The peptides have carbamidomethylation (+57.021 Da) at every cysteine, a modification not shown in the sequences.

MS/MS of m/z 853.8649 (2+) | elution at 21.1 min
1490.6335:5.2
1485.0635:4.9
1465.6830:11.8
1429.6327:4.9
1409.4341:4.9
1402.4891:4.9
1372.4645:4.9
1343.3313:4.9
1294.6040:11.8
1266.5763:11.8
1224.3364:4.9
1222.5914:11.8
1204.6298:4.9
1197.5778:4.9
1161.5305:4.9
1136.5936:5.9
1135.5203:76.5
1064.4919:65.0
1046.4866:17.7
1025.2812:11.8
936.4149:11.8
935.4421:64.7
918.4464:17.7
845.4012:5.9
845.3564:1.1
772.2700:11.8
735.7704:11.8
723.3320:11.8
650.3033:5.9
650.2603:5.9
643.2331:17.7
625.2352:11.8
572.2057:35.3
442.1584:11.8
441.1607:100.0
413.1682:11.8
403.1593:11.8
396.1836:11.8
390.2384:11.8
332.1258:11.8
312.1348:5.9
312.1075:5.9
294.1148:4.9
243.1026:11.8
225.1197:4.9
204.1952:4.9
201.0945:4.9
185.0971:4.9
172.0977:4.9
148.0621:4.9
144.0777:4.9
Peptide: (pyro)-QEAEMAEGGDTQSSGVK
How sure: highly likely
Other possibilities: none close
Chemical formula: C67H107N19O31S
Monoisotopic mass: 1705.7101 Da
Precursor mass error: +3.0 ppm
Explained intensity: 62%
Observed mass: 1705.715 Da
Stretches of unproven order: Q1-E4, G8-S13, S14-K17
Identified fragments: b4 (441.1607) | y12 (1135.5203) | y11 (1064.4919) | y10 (935.4421) | b5 (572.2057) | b6 (643.2331) | y11-H2O (1046.4866) | AEM internal (332.1258) | y4 (390.2384) | a4 (413.1682) | b6-H2O (625.2352) | b7 (772.2700) | y13 (1266.5763) | precursor-NH3^2 (845.3564)

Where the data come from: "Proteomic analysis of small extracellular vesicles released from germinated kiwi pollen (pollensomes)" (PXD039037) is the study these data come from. The sample was taken from Actinidia chinensis. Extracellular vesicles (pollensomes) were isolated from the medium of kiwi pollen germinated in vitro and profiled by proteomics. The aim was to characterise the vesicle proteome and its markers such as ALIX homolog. The sample: material: extracellular vesicles from pollen; treatment: germinated pollen; medium: germination medium (10% sucrose, boric acid, calcium nitrate). Digestion: trypsin. The instrument in this experiment was TripleTOF 6600.